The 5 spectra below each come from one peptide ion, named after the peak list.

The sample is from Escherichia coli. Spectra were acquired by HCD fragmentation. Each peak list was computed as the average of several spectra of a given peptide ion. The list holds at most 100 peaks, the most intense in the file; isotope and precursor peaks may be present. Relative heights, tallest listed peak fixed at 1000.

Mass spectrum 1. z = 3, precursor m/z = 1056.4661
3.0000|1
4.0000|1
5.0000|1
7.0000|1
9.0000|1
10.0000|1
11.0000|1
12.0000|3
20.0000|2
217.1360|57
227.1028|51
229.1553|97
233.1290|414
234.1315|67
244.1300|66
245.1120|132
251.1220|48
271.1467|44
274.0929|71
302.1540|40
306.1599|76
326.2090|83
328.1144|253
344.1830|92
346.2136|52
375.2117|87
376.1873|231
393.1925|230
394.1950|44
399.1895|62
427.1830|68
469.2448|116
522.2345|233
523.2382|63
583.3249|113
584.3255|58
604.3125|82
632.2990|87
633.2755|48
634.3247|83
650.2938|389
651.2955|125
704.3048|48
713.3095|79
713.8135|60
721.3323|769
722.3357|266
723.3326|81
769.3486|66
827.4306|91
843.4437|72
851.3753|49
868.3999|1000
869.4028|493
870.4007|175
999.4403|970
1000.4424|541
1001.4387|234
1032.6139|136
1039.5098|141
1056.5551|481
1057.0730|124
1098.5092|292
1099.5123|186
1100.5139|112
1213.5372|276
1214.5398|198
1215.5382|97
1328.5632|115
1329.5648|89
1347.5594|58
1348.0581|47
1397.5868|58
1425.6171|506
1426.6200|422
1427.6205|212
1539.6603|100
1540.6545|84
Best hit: VGCMLAMVPLYPYSCNPDDVMFAQESMR (very likely)
Mods: none; Share of listed intensity explained: 72%
Fragment ions: 302.1540: AMV internal | 306.1599: y2 | 328.1144: PDD internal | 393.1925: y3 | 394.1950: y3 iso1 | 427.1830: PDDV internal | 522.2345: y4 | 523.2382: y4 iso1 | 634.3247: PLYPY internal | 650.2938: y5 | 651.2955: y5 iso1 | 704.3048: y6-NH3 | 713.3095: y12++ | 713.8135: y12++ iso1 | 721.3323: y6 | 722.3357: y6 iso1 | 723.3326: y6 iso2 | 851.3753: y7-NH3 | 868.3999: y7 | 869.4028: y7 iso1 | 870.4007: y7 iso2 | 999.4403: y8 | 1000.4424: y8 iso1 | 1001.4387: y8 iso2 | 1098.5092: y9 | 1099.5123: y9 iso1 | 1100.5139: y9 iso2 | 1213.5372: y10 | 1214.5398: y10 iso1 | 1215.5382: y10 iso2 | 1328.5632: y11 | 1329.5648: y11 iso1 | 1425.6171: y12 | 1426.6200: y12 iso1 | 1427.6205: y12 iso2 | 1539.6603: y13 | 1540.6545: y13 iso1

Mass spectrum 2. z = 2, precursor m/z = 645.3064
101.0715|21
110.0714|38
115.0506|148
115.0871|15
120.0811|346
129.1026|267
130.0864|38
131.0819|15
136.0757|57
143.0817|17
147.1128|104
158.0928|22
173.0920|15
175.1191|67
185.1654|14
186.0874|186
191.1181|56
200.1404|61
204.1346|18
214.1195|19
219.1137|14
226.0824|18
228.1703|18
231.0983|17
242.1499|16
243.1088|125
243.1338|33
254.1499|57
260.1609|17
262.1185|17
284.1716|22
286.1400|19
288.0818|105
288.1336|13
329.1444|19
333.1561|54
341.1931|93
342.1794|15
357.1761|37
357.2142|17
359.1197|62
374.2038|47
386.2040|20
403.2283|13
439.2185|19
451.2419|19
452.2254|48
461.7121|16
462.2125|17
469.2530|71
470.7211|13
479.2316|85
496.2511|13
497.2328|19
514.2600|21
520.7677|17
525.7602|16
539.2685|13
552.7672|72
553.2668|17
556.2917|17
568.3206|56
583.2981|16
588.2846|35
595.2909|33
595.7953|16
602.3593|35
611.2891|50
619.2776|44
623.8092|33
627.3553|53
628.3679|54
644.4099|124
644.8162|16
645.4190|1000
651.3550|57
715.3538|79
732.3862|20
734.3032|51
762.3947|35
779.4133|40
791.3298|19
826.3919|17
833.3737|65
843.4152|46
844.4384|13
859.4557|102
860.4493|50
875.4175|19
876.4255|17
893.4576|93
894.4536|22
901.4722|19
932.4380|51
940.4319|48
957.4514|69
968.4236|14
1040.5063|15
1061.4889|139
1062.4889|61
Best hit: (carb)-AAFNQM(ox)VQGHK (near certain)
Mods: carbamylation on the N-terminus and oxidation on M6; Share of listed intensity explained: 40%
Fragment ions: 101.0715: imm(Q) | 110.0714: imm(H) | 115.0506: b1 | 120.0811: imm(F) | 129.1026: y1-H2O | 130.0864: y1-NH3 | 147.1128: y1 | 158.0928: a2 | 186.0874: b2 | 284.1716: y2 | 333.1561: b3 | 341.1931: y3 | 451.2419: y4-H2O | 452.2254: y4-NH3 | 469.2530: y4 | 470.7211: y8-NH3++ | 479.2316: y8++ | 520.7677: y9-CH4SO++ | 552.7672: y9++ | 553.2668: y9++ iso1 | 556.2917: y10-CH4SO++ | 568.3206: y5 | 588.2846: y10++ | 651.3550: y6-CH4SO | 715.3538: y6 | 779.4133: y7-CH4SO | 826.3919: y7-NH3 | 843.4152: y7 | 893.4576: y8-CH4SO | 894.4536: y8-CH4SO iso1 | 940.4319: y8-NH3 | 957.4514: y8

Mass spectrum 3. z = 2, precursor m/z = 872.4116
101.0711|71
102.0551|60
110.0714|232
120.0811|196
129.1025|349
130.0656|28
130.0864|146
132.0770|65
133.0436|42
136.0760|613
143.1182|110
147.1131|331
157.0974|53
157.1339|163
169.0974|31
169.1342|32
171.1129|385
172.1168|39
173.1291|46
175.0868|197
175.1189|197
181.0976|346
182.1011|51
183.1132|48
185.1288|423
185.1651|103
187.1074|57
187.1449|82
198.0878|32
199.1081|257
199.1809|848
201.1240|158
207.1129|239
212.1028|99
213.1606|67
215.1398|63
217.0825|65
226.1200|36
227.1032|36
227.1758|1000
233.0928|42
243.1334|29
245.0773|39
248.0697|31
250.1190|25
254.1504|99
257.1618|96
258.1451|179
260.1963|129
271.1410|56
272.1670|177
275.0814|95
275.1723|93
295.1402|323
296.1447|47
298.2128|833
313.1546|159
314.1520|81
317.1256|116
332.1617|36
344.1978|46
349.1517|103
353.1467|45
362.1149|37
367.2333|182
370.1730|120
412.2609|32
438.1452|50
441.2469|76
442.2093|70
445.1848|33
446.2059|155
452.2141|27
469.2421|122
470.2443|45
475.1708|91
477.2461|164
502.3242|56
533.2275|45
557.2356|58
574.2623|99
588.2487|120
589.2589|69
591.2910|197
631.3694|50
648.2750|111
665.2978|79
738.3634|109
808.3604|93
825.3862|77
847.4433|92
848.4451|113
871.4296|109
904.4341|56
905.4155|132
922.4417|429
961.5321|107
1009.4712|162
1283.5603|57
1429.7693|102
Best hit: LLAYNC(cam)SPSFN(ox)WQK (near certain)
Mods: carbamidomethylation on C6 and oxidation on N11; Share of listed intensity explained: 53%
Fragment ions: 101.0711: imm(Q) | 120.0811: imm(F) | 129.1025: y1-H2O | 130.0864: y1-NH3 | 133.0436: imm(C(cam)) | 136.0760: imm(Y) | 147.1131: y1 | 157.1339: LA-CO internal | 185.1288: LA internal | 199.1809: a2 | 227.1758: b2 | 248.0697: C(cam)S internal | 257.1618: y2-H2O | 258.1451: y2-NH3 | 275.0814: NC(cam) internal | 275.1723: y2 | 298.2128: b3 | 314.1520: PSF-H2O internal | 317.1256: N(ox)W internal | 332.1617: PSF internal | 349.1517: AYN internal | 362.1149: NC(cam)S internal | 438.1452: YNC(cam) internal | 445.1848: N(ox)WQ internal | 574.2623: y4-NH3 | 591.2910: y4 | 648.2750: PSFN(ox)W internal | 738.3634: y5 | 808.3604: y6-NH3 | 825.3862: y6 | 904.4341: y7-H2O | 905.4155: y7-NH3 | 922.4417: y7 | 1009.4712: y8 | 1283.5603: b11

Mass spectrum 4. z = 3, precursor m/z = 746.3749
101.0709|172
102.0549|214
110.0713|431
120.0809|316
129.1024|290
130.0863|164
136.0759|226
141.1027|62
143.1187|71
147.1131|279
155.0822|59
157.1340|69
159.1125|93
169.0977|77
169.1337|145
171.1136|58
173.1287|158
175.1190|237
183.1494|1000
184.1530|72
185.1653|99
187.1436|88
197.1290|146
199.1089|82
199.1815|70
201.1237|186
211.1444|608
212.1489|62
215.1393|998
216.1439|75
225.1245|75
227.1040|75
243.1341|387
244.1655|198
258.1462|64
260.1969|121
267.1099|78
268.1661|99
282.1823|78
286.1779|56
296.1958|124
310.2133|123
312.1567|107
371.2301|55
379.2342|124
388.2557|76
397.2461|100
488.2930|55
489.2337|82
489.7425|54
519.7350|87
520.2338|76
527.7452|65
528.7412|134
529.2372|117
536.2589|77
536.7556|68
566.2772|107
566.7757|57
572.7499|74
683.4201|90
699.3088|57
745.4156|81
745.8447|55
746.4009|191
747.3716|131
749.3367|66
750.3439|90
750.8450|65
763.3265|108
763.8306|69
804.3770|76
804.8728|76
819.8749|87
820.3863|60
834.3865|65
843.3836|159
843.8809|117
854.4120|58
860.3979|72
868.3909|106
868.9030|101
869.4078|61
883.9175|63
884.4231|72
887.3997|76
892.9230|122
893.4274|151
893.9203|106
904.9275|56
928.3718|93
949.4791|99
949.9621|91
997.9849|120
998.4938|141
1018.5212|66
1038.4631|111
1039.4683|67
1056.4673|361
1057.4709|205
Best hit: LEPIVSVLQSDPEQFEQLK with a potassium ion in place of a proton (+37.956 Da); the site is not settled (near certain)
Fragment ions: 101.0709: imm(Q) | 102.0549: imm(E) | 120.0809: imm(F) | 129.1024: y1-H2O | 130.0863: y1-NH3 | 147.1131: y1 | 215.1393: a2 | 216.1439: a2 iso1 | 225.1245: b2-H2O | 243.1341: b2 | 260.1969: y2 | 268.1661: VSV-H2O internal | 286.1779: VSV internal | 310.2133: PIV internal | 371.2301: y3-NH3 | 388.2557: y3 | 397.2461: PIVS internal | 519.7350: y8-H2O++ | 520.2338: y8-H2O++ iso1 | 528.7412: y8++ | 529.2372: y8++ iso1 | 750.3439: y12++ | 750.8450: y12++ iso1 | 834.3865: y14-H2O++ | 843.3836: y14++ | 843.8809: y14++ iso1 | 883.9175: y15-H2O++ | 884.4231: y15-H2O++ iso1 | 892.9230: y15++ | 893.4274: y15++ iso1 | 893.9203: y15++ iso2 | 949.4791: y16++ | 997.9849: y17++ | 998.4938: y17++ iso1 | 1038.4631: y8-H2O | 1039.4683: y8-H2O iso1 | 1056.4673: y8 | 1057.4709: y8 iso1

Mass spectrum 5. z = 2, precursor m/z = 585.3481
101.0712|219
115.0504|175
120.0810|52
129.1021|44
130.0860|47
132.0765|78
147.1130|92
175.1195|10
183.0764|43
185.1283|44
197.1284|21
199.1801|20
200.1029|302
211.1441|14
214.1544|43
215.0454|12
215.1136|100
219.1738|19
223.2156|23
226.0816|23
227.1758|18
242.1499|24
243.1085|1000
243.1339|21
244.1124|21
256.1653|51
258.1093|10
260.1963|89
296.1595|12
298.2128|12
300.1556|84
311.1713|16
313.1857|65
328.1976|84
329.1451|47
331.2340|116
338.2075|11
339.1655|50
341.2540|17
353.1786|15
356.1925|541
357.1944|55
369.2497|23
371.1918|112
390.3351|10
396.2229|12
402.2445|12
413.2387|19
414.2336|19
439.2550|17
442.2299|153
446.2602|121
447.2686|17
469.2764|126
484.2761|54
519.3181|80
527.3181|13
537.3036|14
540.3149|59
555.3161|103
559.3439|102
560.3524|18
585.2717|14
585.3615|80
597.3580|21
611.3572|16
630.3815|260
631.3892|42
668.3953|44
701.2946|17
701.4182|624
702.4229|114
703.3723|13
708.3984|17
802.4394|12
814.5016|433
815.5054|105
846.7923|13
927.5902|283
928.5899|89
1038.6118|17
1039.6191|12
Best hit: (carb)-AQLLAAIDALK (near certain)
Mods: carbamylation on the N-terminus; Share of listed intensity explained: 80%
Fragment ions: 101.0712: imm(Q) | 115.0504: b1 | 129.1021: y1-H2O | 130.0860: y1-NH3 | 147.1130: y1 | 185.1283: LA internal | 199.1801: LL-CO internal | 214.1544: QL-CO internal | 215.1136: a2 | 226.0816: b2-NH3 | 227.1758: LL internal | 242.1499: QL internal | 243.1085: b2 | 244.1124: b2 iso1 | 256.1653: LAA internal | 260.1963: y2 | 298.2128: LLA internal | 300.1556: AID internal | 328.1976: a3 | 331.2340: y3 | 339.1655: b3-NH3 | 356.1925: b3 | 357.1944: b3 iso1 | 369.2497: LLAA internal | 371.1918: AAID internal | 413.2387: IDAL internal | 446.2602: y4 | 447.2686: y4 iso1 | 469.2764: b4 | 519.3181: y10-H2O++ | 540.3149: b5 | 559.3439: y5 | 560.3524: y5 iso1 | 630.3815: y6 | 631.3892: y6 iso1 | 701.4182: y7 | 702.4229: y7 iso1 | 814.5016: y8 | 815.5054: y8 iso1 | 927.5902: y9 | 928.5899: y9 iso1 | 1038.6118: y10-NH3 | 1039.6191: y10-NH3 iso1